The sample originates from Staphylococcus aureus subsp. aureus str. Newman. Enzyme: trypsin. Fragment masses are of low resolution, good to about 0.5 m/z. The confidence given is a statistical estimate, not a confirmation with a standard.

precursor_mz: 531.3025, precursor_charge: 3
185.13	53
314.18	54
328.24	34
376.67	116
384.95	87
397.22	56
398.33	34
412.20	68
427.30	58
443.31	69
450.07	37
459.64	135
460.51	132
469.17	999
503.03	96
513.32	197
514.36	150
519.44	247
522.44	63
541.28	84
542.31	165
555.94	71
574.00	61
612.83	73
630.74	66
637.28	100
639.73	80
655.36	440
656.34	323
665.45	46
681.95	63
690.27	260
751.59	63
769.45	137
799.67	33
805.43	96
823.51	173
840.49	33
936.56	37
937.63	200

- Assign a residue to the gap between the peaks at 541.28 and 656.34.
  A residue mass of 115.03, that of aspartate (D), matches the observed gap of 115.06.

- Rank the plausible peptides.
  VLTDILPAIDNIER(+10) (very strong, 99%)

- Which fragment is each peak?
  y1	185.13
b7^2	376.67
y3	427.30
y8^2 or b9^2	469.17
y4	541.28
b5	542.31
y11^2 or b12^2	639.73
b6	655.36
y5	656.34
y12^2	690.27
y6	769.45
b8-H2O	805.43
b8	823.51
y7	840.49
b9	936.56
y8	937.63

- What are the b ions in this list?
  b5, b6, b7, b8 and b9.

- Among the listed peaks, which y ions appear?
  y1, y3, y4, y5, y6, y7, y8 and y12.

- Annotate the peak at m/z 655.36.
  m/z 655.36 = b6; the first 6 residues (VLTDIL), charge 1+.